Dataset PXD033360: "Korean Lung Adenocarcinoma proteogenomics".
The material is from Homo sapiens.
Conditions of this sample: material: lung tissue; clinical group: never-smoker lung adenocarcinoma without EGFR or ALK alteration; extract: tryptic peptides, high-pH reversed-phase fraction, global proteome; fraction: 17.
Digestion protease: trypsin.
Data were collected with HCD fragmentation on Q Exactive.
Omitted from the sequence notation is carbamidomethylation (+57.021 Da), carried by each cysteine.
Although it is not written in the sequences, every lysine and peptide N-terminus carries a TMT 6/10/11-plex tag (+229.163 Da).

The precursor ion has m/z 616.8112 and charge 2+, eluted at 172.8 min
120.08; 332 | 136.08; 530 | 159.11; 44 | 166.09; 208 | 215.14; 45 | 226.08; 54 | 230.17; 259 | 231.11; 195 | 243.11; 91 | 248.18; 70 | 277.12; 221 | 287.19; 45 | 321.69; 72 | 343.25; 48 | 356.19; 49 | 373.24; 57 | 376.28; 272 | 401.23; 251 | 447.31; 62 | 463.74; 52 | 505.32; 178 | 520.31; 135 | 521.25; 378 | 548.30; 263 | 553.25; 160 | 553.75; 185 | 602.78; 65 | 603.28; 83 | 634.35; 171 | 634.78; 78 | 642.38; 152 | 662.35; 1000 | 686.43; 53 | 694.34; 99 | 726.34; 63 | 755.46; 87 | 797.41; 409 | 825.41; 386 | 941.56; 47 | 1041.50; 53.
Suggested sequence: GNFNYIEF
Probability correct: 99%
Other candidates: -
Molecular formula: C56[13C]4H82N11[15N]O16
Theoretical neutral mass: 1231.6076 Da
Error: +0.2 ppm
Intensity explained: 61%
Bond coverage: 6 of 7
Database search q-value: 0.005
Measured neutral mass: 1231.608 Da
Matched peaks:
m/z 166.09: y1
m/z 287.19: b1
m/z 401.23: b2
m/z 548.30: b3
m/z 662.35: b4
m/z 825.41: b5
m/z 277.12: y2-18
m/z 373.24: a2
m/z 520.31: a3
m/z 634.35: a4
m/z 797.41: a5
m/z 120.08: Imm-F
m/z 136.08: Imm-Y
m/z 230.17: whole tag